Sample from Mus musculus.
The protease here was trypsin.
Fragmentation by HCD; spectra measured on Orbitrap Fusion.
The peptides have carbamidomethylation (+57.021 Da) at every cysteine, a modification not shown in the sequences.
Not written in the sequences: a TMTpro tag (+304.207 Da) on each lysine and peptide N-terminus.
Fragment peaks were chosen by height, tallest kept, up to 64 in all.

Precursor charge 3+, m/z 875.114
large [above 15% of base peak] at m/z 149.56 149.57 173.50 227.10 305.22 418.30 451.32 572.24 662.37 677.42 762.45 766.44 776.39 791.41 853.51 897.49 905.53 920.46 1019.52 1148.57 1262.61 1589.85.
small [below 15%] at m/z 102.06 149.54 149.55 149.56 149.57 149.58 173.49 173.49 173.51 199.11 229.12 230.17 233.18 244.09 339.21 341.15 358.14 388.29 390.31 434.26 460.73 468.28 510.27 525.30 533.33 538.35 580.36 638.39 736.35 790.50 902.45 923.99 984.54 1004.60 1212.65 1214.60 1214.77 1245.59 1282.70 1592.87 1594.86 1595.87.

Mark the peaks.
y(1) (451.32), y(2) (580.36), y(3) (677.42), y(3)++ (339.21), y(4) (790.50), y(5) (905.53), y(6) (1004.60), b(1) (434.26), b(2) (533.33), b(3) (662.37), b(4) (791.41), b(5) (920.46), b(6) (1019.52), b(7) (1148.57), b(8) (1262.61), b(5)-H2O (902.45), b(8)-NH3 (1245.59), int(PE-CO) (199.11), int(PE) (227.10), int(VE) (229.12), int(EN) (244.09), int(ENP) (341.15), int(PEM) (358.14), int(PEMVD) (572.24), imm E (102.06), intact tag (305.22)

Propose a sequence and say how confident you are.
EVEEEVENPEMVDLPEK
Estimated probability: 99%
Probable second peptide in the scan: YGIQMPAFSK, 2+, precursor 875.50. Ions: b(2) (525.30), y(2) (538.35), b(3) (638.39), b(4) (766.44), y(5) (853.51), b(5) (897.49)